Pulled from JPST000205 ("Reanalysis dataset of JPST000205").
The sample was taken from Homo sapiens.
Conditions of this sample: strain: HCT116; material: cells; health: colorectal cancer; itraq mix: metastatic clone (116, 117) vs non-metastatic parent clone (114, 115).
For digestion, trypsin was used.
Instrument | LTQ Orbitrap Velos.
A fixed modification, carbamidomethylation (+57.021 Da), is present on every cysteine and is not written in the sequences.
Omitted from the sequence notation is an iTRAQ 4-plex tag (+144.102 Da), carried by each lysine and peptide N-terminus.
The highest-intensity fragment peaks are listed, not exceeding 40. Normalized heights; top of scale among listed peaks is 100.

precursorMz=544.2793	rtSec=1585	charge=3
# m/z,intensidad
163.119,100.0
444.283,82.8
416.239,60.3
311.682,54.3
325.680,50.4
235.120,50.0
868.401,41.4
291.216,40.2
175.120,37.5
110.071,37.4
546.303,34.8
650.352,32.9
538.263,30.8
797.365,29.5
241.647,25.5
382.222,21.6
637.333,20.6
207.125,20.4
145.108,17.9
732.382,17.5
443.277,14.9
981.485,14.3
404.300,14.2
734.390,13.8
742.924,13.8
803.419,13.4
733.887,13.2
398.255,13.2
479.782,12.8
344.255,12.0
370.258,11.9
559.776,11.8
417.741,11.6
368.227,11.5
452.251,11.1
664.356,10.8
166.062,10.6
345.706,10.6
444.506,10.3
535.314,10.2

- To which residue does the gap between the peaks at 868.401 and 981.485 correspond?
  Between the peaks lies a gap of 113.084, matching leucine or isoleucine (L/I), for which the residue mass is 113.084.

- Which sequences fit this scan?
  RDPHLACVAYER
Confidence: 99%

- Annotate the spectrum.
  imm. H: 110.071
intact tag: 145.108
y1: 175.120
b4++: 325.680
b5++: 382.222
b2: 416.239
b6++: 417.741
y4: 538.263
y9++: 559.776
y5: 637.333
b4: 650.352
y6: 797.365
y7: 868.401
y8: 981.485